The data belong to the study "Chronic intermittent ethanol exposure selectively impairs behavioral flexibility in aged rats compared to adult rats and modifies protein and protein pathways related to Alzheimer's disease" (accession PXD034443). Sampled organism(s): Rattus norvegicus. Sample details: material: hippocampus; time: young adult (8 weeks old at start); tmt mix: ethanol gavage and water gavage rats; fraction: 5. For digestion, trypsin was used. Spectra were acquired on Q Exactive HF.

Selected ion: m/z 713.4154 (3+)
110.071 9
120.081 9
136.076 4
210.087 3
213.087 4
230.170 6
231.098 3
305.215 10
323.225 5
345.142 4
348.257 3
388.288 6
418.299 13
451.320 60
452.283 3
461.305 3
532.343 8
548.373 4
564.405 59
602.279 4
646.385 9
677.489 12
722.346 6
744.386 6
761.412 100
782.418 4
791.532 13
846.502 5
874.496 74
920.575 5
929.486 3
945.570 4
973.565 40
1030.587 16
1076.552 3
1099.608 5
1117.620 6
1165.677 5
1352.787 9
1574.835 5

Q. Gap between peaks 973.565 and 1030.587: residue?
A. The distance between the peaks is 57.022, which fits the residue mass of glycine (G), 57.021.

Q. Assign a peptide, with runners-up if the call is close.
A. [TMTpro]-LNNDLVGSTENLLK[TMTpro] (confidence 99%)

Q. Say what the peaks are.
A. b4 at 761.41, b5 at 874.50, y1 at 451.32, y2 at 564.41, b6 at 973.57, b7 at 1030.59, y4 at 791.53, b1 at 418.30, y3 at 677.49, cleaved tag at 305.22, b3 at 646.39, b2 at 532.34, b4-NH3 at 744.39, b8 at 1117.62, a5 at 846.50, b12 at 1574.84, y8 at 1165.68, b8-H2O at 1099.61, y5 at 920.58, TE-H2O internal at 213.09, a6 at 945.57, TEN internal at 345.14, TE internal at 231.10